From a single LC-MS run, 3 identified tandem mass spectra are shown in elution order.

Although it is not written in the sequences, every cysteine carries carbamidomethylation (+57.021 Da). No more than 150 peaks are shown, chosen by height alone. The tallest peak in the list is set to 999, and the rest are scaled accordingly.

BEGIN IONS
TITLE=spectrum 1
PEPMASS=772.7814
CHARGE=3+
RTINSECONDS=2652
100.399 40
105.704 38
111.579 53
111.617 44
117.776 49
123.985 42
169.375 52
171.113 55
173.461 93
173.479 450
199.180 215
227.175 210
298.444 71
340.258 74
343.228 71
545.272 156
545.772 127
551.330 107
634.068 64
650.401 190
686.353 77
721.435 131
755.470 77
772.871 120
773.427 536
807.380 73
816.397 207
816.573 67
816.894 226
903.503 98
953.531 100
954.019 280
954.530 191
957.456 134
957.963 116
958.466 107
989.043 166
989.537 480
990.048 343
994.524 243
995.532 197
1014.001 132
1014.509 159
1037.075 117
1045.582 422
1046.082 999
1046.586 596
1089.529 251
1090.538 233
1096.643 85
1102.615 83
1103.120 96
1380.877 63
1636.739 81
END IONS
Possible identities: {"IIIATTRPETLLGDTAVAVHPK": "90%"}
PTMs: none; Molecular formula: C104H178N28O31; Error: +0.5 ppm; Protein: Valine--tRNA ligase, mitochondrial (vrs1, B6JVM8); Location: 327-348; Observed mass: 2315.322 Da
Assignments: 199.180: a_2, 227.175: b_2, 340.258: b_3, 551.330: y_5, 650.401: y_6, 721.435: y_7, 953.531: y_18^2, 989.043: y_19^2, 994.524: y_10, 995.532: y_10+i, 1037.075: b_20^2, 1045.582: y_20^2, 1046.082: y_20^2+i, 1046.586: y_20^2+2i, 1096.643: b_10

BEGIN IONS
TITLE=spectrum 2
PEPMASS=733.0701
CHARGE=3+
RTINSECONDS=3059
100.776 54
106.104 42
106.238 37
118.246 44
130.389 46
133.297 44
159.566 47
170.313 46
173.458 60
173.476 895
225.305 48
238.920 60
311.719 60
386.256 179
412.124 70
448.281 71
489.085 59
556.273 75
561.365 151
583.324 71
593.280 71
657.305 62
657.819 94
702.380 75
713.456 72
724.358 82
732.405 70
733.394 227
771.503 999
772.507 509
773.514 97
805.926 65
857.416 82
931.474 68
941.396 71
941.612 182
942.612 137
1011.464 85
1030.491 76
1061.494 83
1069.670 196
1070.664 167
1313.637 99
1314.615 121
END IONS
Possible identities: {"SGALLM(+15.99)HESSVGAGLPIISTLK": "90%"}
PTMs: oxidation on M6; Molecular formula: C96H165N25O31S; Error: +2.8 ppm; Protein: Homoserine dehydrogenase (hom6, B6K3G8); Location: 218-239; Observed mass: 2196.188 Da
Assignments: 386.256: y_7^2, 448.281: y_4, 561.365: y_5, 593.280: b_12^2, 771.503: y_7, 772.507: y_7+i, 773.514: y_7+2i, 941.612: y_9, 942.612: y_9+i, 1011.464: b_10-H2O, 1069.670: y_11, 1070.664: y_11+i, 1313.637: b_14

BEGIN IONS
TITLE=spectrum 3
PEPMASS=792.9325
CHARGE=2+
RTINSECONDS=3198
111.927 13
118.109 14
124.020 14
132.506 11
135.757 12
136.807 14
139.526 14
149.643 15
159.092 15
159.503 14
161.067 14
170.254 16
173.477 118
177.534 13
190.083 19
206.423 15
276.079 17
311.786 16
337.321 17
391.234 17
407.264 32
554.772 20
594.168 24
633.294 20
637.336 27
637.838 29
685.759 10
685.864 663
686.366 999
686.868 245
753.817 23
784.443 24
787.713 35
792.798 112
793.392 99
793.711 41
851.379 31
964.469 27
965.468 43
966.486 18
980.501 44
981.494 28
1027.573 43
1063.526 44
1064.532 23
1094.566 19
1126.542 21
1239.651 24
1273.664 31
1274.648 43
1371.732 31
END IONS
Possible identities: {"LTPPLVISEEDLMK": "90%"}
PTMs: none; Molecular formula: C71H121N15O23S; Error: +1.5 ppm; Protein: Ornithine aminotransferase (car2, B6JVS7); Location: 396-409; Observed mass: 1583.850 Da
Assignments: 391.234: y_3, 407.264: int PPLV, 637.336: y_11^2, 637.838: y_11^2+i, 685.864: y_12^2, 686.366: y_12^2+i, 686.868: y_12^2+2i, 851.379: y_7, 964.469: y_8, 1063.526: y_9, 1064.532: y_9+i, 1273.664: y_11

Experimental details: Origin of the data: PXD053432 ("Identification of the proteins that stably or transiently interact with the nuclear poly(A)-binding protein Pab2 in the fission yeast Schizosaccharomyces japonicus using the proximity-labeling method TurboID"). Source species: Schizosaccharomyces japonicus. Cells lysed in RIPA buffer; biotinylated proteins captured on streptavidin beads, trypsin-digested, desalted on SOLAµ plates; label-free nanoLC-MS/MS (Easy-nLC 1200, 60-min C18 gradient) on Orbitrap Fusion; MaxQuant search. The protein sample was treated with trypsin for digestion. Run on Orbitrap Fusion, fragmented with HCD.